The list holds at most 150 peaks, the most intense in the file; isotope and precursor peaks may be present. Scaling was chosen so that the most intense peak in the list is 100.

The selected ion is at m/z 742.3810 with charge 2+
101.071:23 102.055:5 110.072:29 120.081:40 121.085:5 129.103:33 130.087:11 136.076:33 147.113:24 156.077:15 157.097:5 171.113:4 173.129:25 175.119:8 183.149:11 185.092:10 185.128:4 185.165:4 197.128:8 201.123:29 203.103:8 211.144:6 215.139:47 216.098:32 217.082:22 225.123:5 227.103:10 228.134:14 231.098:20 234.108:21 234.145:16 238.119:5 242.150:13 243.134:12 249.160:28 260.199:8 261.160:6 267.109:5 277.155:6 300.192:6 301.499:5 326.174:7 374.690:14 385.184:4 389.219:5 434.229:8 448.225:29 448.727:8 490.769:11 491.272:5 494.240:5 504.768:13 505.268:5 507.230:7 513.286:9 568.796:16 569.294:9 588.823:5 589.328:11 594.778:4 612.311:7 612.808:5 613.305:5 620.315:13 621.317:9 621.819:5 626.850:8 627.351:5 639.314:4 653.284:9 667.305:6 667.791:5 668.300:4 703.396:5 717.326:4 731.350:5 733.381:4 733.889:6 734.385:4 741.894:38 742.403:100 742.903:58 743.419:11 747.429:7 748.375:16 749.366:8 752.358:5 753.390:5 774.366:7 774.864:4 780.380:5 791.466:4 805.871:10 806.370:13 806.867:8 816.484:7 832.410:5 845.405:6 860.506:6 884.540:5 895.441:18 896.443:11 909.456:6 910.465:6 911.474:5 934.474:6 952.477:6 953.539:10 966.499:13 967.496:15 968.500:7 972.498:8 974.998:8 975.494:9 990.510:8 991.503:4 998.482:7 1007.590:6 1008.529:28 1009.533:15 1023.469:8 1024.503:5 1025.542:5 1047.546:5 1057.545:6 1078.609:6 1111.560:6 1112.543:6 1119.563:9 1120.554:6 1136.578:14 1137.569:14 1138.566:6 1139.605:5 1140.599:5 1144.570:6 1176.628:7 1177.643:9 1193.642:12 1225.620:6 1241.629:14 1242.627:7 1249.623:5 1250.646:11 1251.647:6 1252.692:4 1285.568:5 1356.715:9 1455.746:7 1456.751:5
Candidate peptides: {"ELPSAGGHLQFLQS": "99%"}
Modifications: none
Chemical formula: C66H102N18O21
Calculated monoisotopic mass: 1482.7467 Da
Mass error: +0.5 ppm
Source protein: URB2 ribosome biosis homolog (URB2, A0A8V0Y6N4)
Species: Gallus gallus
Specificity: one end was not made by the enzyme
Order not shown by the fragments: E1-L2, A5-G7, L9-Q10, Q13-S14
Annotated peaks: {"101.071": "immonium Q", "102.055": "a1", "110.072": "immonium H", "120.081": "immonium F", "121.085": "immonium F+i", "215.139": "a2", "216.098": "y2-H2O", "217.082": "y2-NH3", "225.123": "b2-H2O", "234.108": "y2", "243.134": "b2", "389.219": "int(LQF)", "507.230": "int(PSAGGH)", "612.311": "b7", "731.350": "b8-H2O", "733.381": "precursor-H2O^2", "733.889": "precursor-H2O^2+i", "734.385": "precursor-H2O^2+2i", "749.366": "b8", "972.498": "b10-H2O", "990.510": "b10", "1057.545": "y10", "1119.563": "b11-H2O", "1137.569": "b11", "1138.566": "b11+i", "1144.570": "y11", "1241.629": "y12", "1242.627": "y12+i", "1250.646": "b12", "1251.647": "b12+i"}

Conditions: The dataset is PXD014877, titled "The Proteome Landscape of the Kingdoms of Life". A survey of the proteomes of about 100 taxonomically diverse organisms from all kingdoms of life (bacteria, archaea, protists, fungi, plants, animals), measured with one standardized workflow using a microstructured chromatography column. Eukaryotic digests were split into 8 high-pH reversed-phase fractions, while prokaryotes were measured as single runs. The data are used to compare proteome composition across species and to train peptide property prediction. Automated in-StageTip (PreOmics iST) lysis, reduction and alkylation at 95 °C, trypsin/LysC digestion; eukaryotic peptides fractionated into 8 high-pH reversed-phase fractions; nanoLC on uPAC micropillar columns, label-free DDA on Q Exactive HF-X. Experimental condition: organism: Gallus gallus; fraction: high-pH fraction 7. Enzyme used for proteolysis: trypsin. Spectra were acquired by HCD fragmentation.